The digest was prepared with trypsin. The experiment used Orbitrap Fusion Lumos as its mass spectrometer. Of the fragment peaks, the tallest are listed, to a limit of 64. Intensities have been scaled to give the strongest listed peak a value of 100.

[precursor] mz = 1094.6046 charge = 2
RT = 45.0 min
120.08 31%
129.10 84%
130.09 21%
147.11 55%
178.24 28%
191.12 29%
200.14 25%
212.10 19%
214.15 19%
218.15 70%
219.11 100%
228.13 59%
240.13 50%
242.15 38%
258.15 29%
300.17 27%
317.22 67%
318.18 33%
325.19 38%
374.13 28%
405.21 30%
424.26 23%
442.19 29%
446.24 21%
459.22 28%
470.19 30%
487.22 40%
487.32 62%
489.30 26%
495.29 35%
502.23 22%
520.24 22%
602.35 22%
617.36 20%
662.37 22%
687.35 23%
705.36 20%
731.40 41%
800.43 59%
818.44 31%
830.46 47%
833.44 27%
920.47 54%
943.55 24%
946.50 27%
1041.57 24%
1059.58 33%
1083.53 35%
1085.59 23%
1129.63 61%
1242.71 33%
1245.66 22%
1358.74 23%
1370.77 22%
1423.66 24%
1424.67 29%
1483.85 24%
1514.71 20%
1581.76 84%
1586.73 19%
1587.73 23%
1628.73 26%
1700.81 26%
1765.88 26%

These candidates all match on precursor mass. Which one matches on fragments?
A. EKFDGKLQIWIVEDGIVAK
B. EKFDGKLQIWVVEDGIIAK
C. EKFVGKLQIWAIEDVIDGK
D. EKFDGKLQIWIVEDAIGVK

EKFDGKLQIWIVEDGIVAK, labeled A. Totals of matched b and y ions: 21 for A, 15 for B, 3 for C and 19 for D.

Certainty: very strong
Ion assignments:
147.11,y1
218.15,y2
317.22,y3
487.32,y5
602.35,y6
731.40,y7
830.46,y8
943.55,y9
1129.63,y10
1242.71,y11
1370.77,y12
1483.85,y13
258.15,b2
405.21,b3
520.24,b4
705.36,b6
818.44,b7
946.50,b8
1059.58,b9
1245.66,b10
1358.74,b11
129.10,y1-H2O
130.09,y1-NH3
200.14,y2-H2O
240.13,b2-H2O
502.23,b4-H2O
687.35,b6-H2O
800.43,b7-H2O
1041.57,b9-H2O
1085.59,p-H2O++
214.15,int(LQ-CO)
242.15,int(LQ)
300.17,int(IW)
120.08,Imm-F
Likely also present: FAVQLDSDDLYSSEQTLQK/2 at m/z 1094.02, with b2 219.11, b3 318.18, b4 446.24, y4 489.30, y5 617.36, y7 833.44, y8 920.47, y9 1083.53, y14 1628.73